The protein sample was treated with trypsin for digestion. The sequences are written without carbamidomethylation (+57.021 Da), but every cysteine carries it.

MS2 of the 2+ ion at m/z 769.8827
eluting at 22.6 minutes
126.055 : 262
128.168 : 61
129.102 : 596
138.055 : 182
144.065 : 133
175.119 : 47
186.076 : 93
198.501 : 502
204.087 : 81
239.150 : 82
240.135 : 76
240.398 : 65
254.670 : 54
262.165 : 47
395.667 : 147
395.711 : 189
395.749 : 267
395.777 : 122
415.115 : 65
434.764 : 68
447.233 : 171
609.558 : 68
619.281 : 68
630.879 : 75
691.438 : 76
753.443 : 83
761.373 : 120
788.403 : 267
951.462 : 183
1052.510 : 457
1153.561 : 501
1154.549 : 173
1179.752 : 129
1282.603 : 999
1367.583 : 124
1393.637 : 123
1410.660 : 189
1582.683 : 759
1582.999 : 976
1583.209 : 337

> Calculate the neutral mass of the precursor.
The neutral mass is 1537.751 Da, from (m/z − 1.00728) × 2.

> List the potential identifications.
  KQETTYNNIANSR (very strong, 99%)

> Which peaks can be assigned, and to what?
mz,ion
175.12,y1
239.15,b2-H2O
240.14,b2-NH3
447.23,y4
761.37,precursor-NH3^2
788.40,y7
951.46,y8
1052.51,y9
1153.56,y10
1282.60,y11
1393.64,y12-NH3
1410.66,y12

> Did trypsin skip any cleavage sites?
The chain stayed uncut after K1, which makes 1.

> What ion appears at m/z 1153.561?
It is y10 at m/z 1153.561: the last 10 residues (TTYNNIANSR), charge 1+.

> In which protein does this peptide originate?
Fragile X related 1, frx1 (G4VBN1), residues 501 to 513.

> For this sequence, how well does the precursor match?
Theoretical m/z = 769.8815, thus error = +1.5 ppm.